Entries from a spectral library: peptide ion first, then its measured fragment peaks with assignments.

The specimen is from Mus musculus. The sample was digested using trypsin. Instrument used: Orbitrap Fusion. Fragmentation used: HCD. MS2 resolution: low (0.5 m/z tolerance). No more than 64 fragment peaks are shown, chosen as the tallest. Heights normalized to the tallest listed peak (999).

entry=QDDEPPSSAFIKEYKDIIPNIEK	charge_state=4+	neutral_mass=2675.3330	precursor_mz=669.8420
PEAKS
129.12:268 y(1)-H2O
130.06:100
136.07:92 imm(Y)
147.06:132 y(1)
159.04:99
199.14:106
227.07:166 b(2)-NH3
235.07:95
235.99:128
244.02:85 b(2)
245.07:192
264.06:82
300.50:93
334.98:128
335.96:219
342.06:237 b(3)-NH3
364.13:145
381.82:85
453.08:103
454.01:120
455.27:78
470.11:194 b(4)-H2O
471.08:97
488.19:130 b(4)
521.43:104
526.00:251
548.03:155
585.17:98 b(5)
597.19:114
598.05:431
600.25:813 y(5)
601.29:234 y(5) isotope
665.23:236
677.78:154
697.99:269
713.27:189 y(6)
721.34:179
724.52:146
730.52:999 y(19)^3
731.21:488
795.46:210
802.13:89 y(13)^2
807.59:89
826.44:81 y(7)
838.42:111
839.46:94
875.62:140 y(14)^2
913.50:105
941.49:151 y(8)
942.53:88 y(8) isotope
954.48:122 y(16)^2
998.05:162 y(17)^2
999.08:88
1030.12:52 b(18)-H2O^2
1046.37:139 y(18)^2 or a(10)
1047.19:192
1048.13:47
1070.65:55
1095.74:45
1151.66:37
1152.67:29
1168.42:31
1232.65:46 y(10)
1361.45:49 y(11)
//
Probability: 0.99

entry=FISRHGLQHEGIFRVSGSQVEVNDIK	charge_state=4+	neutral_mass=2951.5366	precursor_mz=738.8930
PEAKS
120.19:70
129.09:177 y(1)-H2O
130.08:110
147.11:284 y(1)
200.13:93
230.06:224
233.16:277 a(2)
248.18:105
260.16:417 y(2)
261.09:201
301.14:109
376.28:105
411.21:100
412.13:225
413.17:78
470.38:179 b(8)^2
489.27:163 y(4)
490.30:75
524.92:260
539.04:198 b(9)^2
558.31:65
559.27:92
588.36:110 y(5)
589.37:90
603.45:256 b(10)^2
604.35:68
653.53:168
657.25:83
672.32:159 y(18)^3
674.44:81
713.27:227 b(19)^3
730.05:658
730.88:249
734.59:459 parent-H2O^4
789.29:483 y(14)^2 or b(21)^3
811.43:148 b(7)
874.59:268 y(16)^2
875.45:130
892.72:127
898.62:999 b(24)^3 or y(24)^3
899.45:156
901.43:804
902.44:384
936.18:88 b(25)^3 or y(25)^3
938.78:133
939.53:397 b(8)
993.20:96
1007.67:156 y(18)^2
1048.54:261 a(9)
1049.51:139
1069.24:163 b(19)^2
1070.20:114
1087.65:66
1118.73:119 b(20)^2
1176.60:107
1183.32:210 b(21)^2
1184.16:58
1216.68:110
1217.63:65
1232.97:59 b(22)^2
1247.62:78
1248.63:106
1347.34:60
1348.40:59
//
Probability: 0.99

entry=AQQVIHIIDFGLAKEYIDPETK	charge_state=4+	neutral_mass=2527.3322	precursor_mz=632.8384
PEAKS
129.05:386 y(1)-H2O
136.14:129 imm(Y)
147.17:111 y(1)
166.05:117
183.04:353 b(2)-NH3
185.02:86
200.09:503 b(2)
201.06:346
227.08:110
228.08:98
229.14:97
248.17:399 y(2)
328.16:176 b(3)
339.03:110
350.27:70
364.15:92
378.04:59
386.44:69
433.25:87 y(7)^2
460.34:63
463.23:50
474.20:999 y(4)
475.20:177 y(4) isotope
488.15:61
518.03:106
561.66:87
589.23:195 y(5)
591.26:84
597.04:104
597.97:96
627.42:148
663.54:152
682.42:151 y(12)^2
692.30:233
702.22:150 y(6)
714.15:104
715.65:101
771.27:322
777.27:225 y(20)^3
788.06:110
813.28:121 y(14)^2
814.29:212
819.11:93
865.23:156
866.35:98
870.10:185 y(15)^2
919.81:195
920.57:257
926.40:115 y(16)^2
927.23:133
994.69:246
995.42:158 y(17)^2
1010.98:58
1037.39:108
1051.67:88 y(18)^2
1052.77:50
1077.64:53
1122.55:89 y(9)
1152.60:107
1190.49:72
1193.56:49 y(10)
1207.56:75
1318.73:57 b(12)-NH3
1378.63:51
//
Probability: 0.99